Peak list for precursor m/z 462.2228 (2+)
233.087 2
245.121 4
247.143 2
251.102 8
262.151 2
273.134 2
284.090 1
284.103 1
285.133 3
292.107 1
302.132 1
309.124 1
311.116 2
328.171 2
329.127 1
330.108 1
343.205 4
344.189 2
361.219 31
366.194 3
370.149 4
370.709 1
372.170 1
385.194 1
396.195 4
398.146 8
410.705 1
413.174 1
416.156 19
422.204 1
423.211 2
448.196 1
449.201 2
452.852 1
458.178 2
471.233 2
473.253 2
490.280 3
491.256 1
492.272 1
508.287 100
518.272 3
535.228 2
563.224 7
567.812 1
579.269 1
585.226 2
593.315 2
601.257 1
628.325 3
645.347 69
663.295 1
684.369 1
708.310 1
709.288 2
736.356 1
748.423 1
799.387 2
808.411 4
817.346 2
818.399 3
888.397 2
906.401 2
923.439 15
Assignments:
245.121  y2-NH3
247.143  int(FV)
251.102  a2
262.151  y2
285.133  int(HF)
343.205  y3-H2O
344.189  y3-NH3
361.219  y3
396.195  y6-NH3++
398.146  b3-H2O
416.156  b3
448.196  int(YHF)
471.233  int(HFVS)
490.280  y4-H2O
491.256  y4-NH3
508.287  y4
535.228  a4
563.224  b4
628.325  y5-NH3
645.347  y5
808.411  y6
923.439  precursor
Putative IDs: {"DYHFVSR": "99%"}
Calculated monoisotopic mass: 922.4297 Da
Error: +1.4 ppm
Intensity explained: 80%
Bond coverage: 5 of 6
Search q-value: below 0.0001
Species: Caulobacter vibrioides
Measured neutral mass: 922.431 Da

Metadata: In terms of species, the sample is from Caulobacter vibrioides NA1000. Cleaved with trypsin. Instrument used: timsTOF Pro.